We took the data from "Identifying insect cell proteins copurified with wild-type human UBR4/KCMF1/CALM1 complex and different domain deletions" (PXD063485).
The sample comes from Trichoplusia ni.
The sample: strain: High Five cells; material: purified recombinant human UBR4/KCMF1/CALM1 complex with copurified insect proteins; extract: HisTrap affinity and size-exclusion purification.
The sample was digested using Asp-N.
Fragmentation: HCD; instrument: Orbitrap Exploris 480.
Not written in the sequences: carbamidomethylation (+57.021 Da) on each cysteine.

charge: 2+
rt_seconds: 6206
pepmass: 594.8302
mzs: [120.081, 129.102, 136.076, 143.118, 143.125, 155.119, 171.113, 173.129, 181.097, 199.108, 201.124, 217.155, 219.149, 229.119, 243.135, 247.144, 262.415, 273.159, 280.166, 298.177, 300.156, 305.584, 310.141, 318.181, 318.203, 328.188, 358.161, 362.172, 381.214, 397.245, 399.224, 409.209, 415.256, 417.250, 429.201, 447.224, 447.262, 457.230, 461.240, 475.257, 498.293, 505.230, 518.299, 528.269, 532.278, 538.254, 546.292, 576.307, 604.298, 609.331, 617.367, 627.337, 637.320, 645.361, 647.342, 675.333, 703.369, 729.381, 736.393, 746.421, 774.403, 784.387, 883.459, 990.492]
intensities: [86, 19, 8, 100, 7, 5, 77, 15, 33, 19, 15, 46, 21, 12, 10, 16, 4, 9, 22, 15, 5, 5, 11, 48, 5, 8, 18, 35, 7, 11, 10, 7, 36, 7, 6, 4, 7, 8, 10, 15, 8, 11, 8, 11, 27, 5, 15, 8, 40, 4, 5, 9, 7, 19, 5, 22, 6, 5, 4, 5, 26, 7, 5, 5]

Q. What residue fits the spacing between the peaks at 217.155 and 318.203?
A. Delta = 101.048; match: threonine (T) (residue mass 101.048).

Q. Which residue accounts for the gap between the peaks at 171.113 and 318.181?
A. A gap of 147.068 fits phenylalanine (F), residue mass 147.068.

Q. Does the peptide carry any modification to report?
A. No modifications to list.

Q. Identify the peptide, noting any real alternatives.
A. AVFVDLEPTVV
Match probability: 0.99

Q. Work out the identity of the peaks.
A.
y2 +VV 217.155
y3 +T 318.203
y4 +P 415.256
b2 +AV 171.113
b3 +F 318.181
b4 +V 417.250
b5 +D 532.278
b6 +L 645.361
b7 +E 774.403
y4-H2O 397.245
a2 143.118
a6 617.367
internal-TV-CO 173.129
internal-PT-H2O 181.097
internal-PT 199.108
internal-TV 201.124
internal-VF-CO 219.149
internal-DL 229.119
internal-LE 243.135
internal-VF 247.144
internal-PTV-H2O 280.166
internal-PTV 298.177
internal-VDL 328.188
internal-DLE 358.161
internal-FVD 362.172
internal-VDLE 457.230
internal-VFVD 461.240
internal-FVDL 475.257
Imm-F 120.081

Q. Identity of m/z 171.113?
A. The peak at m/z 171.113 is the ion b2, which here means the first 2 residues (AV), charge 1+.

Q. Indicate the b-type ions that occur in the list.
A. b2, b3, b4, b5, b6 and b7.

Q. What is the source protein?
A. Tubulin alpha chain (LOC113497986, A0A2H4WW89), residues 65 to 75 (other genes whose proteins hold it: 1).

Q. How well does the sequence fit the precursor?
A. Calculated m/z 594.8292 implies an error of +1.7 ppm.